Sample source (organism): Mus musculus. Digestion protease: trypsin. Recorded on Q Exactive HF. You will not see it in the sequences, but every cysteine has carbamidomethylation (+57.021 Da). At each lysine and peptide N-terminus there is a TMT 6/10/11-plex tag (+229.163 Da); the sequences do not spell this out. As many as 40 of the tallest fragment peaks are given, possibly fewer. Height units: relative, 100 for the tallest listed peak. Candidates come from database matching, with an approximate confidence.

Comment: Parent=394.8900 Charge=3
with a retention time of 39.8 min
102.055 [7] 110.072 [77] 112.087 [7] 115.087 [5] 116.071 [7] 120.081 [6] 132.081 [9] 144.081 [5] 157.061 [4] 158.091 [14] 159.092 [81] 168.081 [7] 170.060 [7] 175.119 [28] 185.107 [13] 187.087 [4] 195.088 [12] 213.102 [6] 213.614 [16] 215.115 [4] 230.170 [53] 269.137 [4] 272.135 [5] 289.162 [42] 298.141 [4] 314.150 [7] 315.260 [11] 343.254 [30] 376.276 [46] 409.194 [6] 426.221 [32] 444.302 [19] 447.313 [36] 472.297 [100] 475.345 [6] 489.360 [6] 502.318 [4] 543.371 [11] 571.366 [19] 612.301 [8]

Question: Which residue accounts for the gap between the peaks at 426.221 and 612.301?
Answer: Gap of 186.080 observed, consistent with residue mass 186.079 for tryptophan (W).

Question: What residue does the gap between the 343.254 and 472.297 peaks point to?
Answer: The spacing of 129.043 matches glutamate (E), whose residue mass is 129.043.

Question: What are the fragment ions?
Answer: 472.297 b2, 159.092 imm W, 110.072 imm H, 230.170 whole tag, 289.162 y3, 426.221 y4, 343.254 b1, 175.119 y1, 444.302 a2, 571.366 b3, 213.614 y4^2+, 158.091 y1-17, 195.088 internal HG, 543.371 a3, 315.260 a1, 612.301 y5, 102.055 imm E, 112.087 imm R-17, 409.194 y4-17, 272.135 y3-17, 215.115 y2-17, 298.141 y5-17^2+

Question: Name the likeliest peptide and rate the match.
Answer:
1) LEVWHGGR (confidence 90%)

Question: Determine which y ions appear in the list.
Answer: y1, y3, y4 and y5.

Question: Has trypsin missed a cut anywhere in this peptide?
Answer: None.

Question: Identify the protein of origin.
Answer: Soluble scavenger receptor cysteine-rich domain-containing protein SSC5D (Ssc5d, Q8BV57), residues 212 to 219.

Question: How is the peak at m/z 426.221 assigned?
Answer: The peak at m/z 426.221 comes from y4, that is, the last 4 residues (HGGR), charge 1+.